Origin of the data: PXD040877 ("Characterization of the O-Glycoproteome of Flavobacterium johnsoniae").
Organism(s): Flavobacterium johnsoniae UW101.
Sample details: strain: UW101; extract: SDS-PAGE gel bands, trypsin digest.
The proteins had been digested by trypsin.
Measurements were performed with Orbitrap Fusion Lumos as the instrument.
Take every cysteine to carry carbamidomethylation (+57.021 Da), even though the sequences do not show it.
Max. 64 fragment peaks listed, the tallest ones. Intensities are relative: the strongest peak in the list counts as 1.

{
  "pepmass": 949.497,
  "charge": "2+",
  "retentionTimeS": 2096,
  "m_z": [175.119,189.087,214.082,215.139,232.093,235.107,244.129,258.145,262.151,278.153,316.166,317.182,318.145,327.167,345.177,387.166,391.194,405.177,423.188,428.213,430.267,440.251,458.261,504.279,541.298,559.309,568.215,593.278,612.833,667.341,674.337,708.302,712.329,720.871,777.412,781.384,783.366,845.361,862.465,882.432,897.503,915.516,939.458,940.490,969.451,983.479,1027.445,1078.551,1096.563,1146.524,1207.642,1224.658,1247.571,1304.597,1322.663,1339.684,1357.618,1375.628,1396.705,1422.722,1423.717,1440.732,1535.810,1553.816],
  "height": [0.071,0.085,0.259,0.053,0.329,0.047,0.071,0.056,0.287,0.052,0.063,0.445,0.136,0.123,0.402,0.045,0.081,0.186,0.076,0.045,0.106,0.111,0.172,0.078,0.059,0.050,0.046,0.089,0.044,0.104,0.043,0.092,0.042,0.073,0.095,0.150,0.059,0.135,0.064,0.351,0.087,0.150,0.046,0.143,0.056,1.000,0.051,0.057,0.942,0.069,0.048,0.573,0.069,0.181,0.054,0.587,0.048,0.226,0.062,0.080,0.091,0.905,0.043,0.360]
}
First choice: SSGLLTDKLTTNYLESR
Posterior probability: 99%
Cleavages seen: 15 of 16 | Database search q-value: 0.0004 | Taxon: Flavobacterium johnsoniae | Neutral mass: 1896.979 Da | Stretches of unproven order: none
Peak labels: y(1) (175.12), b(3)-H2O (214.08), int. LT (215.14), b(3) (232.09), int. DK (244.13), int. SGL (258.15), y(2) (262.15), a(4) (317.18), b(4)-H2O (327.17), b(4) (345.18), y(3) (391.19), a(5) (430.27), b(5)-H2O (440.25), b(5) (458.26), y(4) (504.28), b(6)-H2O (541.30), b(6) (559.31), y(10) 2+ (612.83), y(5) (667.34), b(7) (674.34), y(12) 2+ (720.87), y(13) 2+ (777.41), y(6) (781.38), y(15) 2+ (862.47), y(7) (882.43), b(9)-H2O (897.50), b(9) (915.52), precursor-H2O 2+ (940.49), y(8) (983.48), y(9)-H2O (1078.55), y(9) (1096.56), y(10)-NH3 (1207.64), y(10) (1224.66), y(11)-NH3 (1322.66), y(11) (1339.68), y(12)-H2O (1422.72), y(12)-NH3 (1423.72), y(12) (1440.73), y(13)-H2O (1535.81), y(13) (1553.82)